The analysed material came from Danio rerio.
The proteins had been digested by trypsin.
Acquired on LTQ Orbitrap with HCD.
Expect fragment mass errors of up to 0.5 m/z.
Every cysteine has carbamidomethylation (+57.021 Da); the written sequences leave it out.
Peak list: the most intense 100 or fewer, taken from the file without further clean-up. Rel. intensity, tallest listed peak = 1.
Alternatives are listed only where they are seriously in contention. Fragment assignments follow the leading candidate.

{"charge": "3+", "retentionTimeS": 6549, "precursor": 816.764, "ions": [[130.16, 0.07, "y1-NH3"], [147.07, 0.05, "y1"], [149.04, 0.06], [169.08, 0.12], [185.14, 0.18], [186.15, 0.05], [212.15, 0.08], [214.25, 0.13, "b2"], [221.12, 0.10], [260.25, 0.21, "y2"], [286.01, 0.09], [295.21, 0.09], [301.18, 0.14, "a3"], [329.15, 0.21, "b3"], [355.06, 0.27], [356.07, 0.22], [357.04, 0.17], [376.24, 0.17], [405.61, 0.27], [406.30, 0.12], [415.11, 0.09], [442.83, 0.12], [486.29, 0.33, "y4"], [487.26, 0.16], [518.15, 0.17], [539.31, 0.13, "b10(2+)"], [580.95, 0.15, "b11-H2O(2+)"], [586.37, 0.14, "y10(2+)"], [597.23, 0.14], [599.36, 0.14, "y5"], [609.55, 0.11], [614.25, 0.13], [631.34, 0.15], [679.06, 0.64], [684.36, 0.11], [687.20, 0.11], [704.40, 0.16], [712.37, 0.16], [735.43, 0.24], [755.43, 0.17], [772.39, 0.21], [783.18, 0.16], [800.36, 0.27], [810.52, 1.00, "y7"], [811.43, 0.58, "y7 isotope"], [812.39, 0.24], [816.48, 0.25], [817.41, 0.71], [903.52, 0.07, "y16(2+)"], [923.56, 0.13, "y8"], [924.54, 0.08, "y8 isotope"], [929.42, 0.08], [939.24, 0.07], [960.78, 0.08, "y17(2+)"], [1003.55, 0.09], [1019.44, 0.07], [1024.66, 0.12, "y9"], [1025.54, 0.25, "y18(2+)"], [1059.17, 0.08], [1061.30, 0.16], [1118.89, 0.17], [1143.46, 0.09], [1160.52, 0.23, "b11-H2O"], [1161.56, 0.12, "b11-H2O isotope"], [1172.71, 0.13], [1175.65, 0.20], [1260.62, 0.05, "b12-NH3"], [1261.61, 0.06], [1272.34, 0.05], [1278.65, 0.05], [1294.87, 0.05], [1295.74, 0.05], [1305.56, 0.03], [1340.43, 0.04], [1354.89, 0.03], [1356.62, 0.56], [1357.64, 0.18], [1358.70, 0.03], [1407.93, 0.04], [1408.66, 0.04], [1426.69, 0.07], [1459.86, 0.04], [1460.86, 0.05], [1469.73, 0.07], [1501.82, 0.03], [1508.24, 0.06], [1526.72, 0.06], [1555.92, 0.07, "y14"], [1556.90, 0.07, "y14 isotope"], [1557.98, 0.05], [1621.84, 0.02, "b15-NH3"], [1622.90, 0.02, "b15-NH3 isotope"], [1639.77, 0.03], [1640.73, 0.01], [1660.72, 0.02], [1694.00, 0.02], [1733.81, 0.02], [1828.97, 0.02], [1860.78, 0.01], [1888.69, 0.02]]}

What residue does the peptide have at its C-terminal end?
Residue: lysine (K).

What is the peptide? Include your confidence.
VNDAENLHPSTVFTIPNLPELK
Confidence in the match: 99%
Not ruled out: none close

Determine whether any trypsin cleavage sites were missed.
Count: 0.